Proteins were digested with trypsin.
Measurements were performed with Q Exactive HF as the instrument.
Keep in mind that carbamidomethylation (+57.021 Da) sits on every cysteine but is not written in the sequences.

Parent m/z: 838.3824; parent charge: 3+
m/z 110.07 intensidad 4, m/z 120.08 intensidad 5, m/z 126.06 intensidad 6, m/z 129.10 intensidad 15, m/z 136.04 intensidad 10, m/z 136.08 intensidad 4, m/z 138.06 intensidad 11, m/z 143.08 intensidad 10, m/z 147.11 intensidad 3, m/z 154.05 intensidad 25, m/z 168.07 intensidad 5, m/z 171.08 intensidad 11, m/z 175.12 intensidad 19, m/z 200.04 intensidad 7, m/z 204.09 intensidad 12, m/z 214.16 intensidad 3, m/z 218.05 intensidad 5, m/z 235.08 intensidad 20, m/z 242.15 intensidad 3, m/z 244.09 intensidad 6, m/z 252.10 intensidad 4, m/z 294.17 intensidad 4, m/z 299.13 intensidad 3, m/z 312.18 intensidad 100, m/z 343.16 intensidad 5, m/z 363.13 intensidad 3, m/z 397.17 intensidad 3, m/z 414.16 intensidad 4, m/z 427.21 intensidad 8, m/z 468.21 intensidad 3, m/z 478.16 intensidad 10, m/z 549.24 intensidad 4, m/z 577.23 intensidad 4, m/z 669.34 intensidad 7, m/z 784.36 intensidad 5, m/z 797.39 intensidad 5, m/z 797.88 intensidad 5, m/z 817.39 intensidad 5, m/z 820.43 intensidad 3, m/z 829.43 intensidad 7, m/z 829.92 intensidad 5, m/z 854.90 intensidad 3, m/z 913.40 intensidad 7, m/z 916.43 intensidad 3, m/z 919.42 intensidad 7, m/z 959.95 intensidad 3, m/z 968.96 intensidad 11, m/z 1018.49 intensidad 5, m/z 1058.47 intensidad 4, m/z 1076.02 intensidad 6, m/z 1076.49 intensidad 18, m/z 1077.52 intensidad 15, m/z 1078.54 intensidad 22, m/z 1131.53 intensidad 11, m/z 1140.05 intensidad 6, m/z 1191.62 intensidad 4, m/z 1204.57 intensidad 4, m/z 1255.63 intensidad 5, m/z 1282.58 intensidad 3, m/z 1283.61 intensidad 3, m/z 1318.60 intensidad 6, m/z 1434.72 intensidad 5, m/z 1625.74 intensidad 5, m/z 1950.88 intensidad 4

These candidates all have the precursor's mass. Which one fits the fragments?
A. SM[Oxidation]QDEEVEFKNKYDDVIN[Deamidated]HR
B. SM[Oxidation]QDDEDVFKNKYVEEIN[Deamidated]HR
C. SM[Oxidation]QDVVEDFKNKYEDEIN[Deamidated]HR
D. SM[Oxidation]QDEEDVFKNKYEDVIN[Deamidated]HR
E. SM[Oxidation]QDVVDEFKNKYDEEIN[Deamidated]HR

Best fit: C
Matched fragment ions of the b and y series: 9 for A, 10 for B, 19 for C, 9 for D and 17 for E.

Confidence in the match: 99%
Peaks accounted for: 175.12 = y1 | 312.18 = y2 | 427.21 = y3 | 669.34 = y5 | 784.36 = y6 | 913.40 = y7 | 1204.57 = y9 | 1318.60 = y10 | 797.39 = y12(2+) | 854.90 = y13(2+) | 919.42 = y14(2+) | 968.96 = y15(2+) | 1018.49 = y16(2+) | 1076.02 = y17(2+) | 1140.05 = y18(2+) | 235.08 = b2 | 363.13 = b3 | 478.16 = b4 | 577.23 = b5 | 294.17 = y2-H2O | 1058.47 = y8-H2O | 959.95 = y15-H2O(2+) | 1131.53 = y18-NH3(2+) | 171.08 = b2-CH4SO | 299.13 = b3-CH4SO | 414.16 = b4-CH4SO | 549.24 = a5 | 244.09 = int(QD) | 343.16 = int(QDV) | 110.07 = imm(H) | 120.08 = imm(F) | 136.08 = imm(Y)